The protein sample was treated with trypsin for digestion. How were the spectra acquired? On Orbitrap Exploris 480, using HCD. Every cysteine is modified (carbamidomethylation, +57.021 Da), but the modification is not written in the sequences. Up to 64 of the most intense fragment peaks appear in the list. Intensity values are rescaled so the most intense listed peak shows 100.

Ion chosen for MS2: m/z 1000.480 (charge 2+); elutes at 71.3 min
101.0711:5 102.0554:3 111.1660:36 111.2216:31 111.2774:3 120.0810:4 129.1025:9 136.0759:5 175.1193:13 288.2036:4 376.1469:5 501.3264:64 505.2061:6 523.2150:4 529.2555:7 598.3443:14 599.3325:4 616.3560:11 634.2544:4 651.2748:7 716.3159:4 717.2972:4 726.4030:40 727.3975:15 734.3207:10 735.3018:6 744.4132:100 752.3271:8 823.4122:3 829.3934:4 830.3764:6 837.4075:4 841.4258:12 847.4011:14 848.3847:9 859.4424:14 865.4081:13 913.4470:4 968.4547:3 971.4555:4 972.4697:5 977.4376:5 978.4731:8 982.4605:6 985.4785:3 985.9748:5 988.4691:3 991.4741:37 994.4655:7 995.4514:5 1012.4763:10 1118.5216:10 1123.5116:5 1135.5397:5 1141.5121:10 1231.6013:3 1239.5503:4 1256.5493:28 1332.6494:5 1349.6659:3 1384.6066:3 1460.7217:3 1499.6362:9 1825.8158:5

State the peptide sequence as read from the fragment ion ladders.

In neutral form, the 2+ precursor at m/z 1000.480 has a mass of 1998.945 Da.

y ladder, read from the C-terminal end, beginning with water plus a proton (19.018):
y1 175.1193: +156.1015 = R
y2 288.2036: +113.0843 = L/I
y4 501.3264: +213.1228 = a gap that could be G + R, or N + V
y5 616.3560: +115.0296 = a gap consistent with D
y6 744.4132: +128.0572 = Q
y7 859.4424: +115.0292 = a gap consistent with D
y9 1135.5397: +276.0973 = a gap that could be E + F, or E + M(+15.99)
From the last y ion up to MH+: 864.41 = an unresolved gap

Starting from a proton (1.007), the b series reads from the N-terminus:
b 376.1469: +375.1396 = an unresolved gap
b 523.2150: +147.0681 = F
b 651.2748: +128.0598 = Q
b 752.3271: +101.0523 = T
b 865.4081: +113.0810 = L/I
b 1012.4763: +147.0682 = F
b 1141.5121: +129.0358 = E
b 1256.5493: +115.0372 = a gap consistent with D
b 1384.6066: +128.0573 = Q
b 1499.6362: +115.0296 = a gap consistent with D

Result: [gap 375.1396]FQTLFE[gap 115.0372]Q[gap 115.0296][gap 213.1228]LR, incomplete where a mass is shown. L is written for L/I.

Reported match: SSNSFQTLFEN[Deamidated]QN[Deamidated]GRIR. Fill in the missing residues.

375.1396 Da is SSNS, whose residues add up to 375.139.
115.0372 Da is N[Deamidated], whose residues add up to 115.027.
115.0296 Da is N[Deamidated], whose residues add up to 115.027.
213.1228 Da is GR, whose residues add up to 213.123.
The whole peptide comes to 1998.940 Da, against 1998.945 measured.

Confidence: 99%
Matched peaks:
  101.0711 immonium Q
  102.0554 immonium E
  120.0810 immonium F
  175.1193 y1
  288.2036 y2
  376.1469 b4
  501.3264 y4
  505.2061 b5-H2O
  523.2150 b5
  599.3325 y5-NH3
  616.3560 y5
  634.2544 b6-NH3
  651.2748 b6
  735.3018 b7-NH3
  744.4132 y6
  752.3271 b7
  837.4075 a8
  847.4011 b8-H2O
  848.3847 b8-NH3
  859.4424 y7
  865.4081 b8
  913.4470 y15(2+)
  971.4555 y8-NH3
  991.4741 prec-H2O(2+)
  994.4655 b9-H2O
  995.4514 b9-NH3
  1012.4763 b9
  1118.5216 y9-NH3
  1123.5116 b10-H2O
  1135.5397 y9
  1141.5121 b10
  1231.6013 y10-NH3
  1256.5493 b11
  1332.6494 y11-NH3
  1384.6066 b12
  1460.7217 y12-NH3
  1499.6362 b13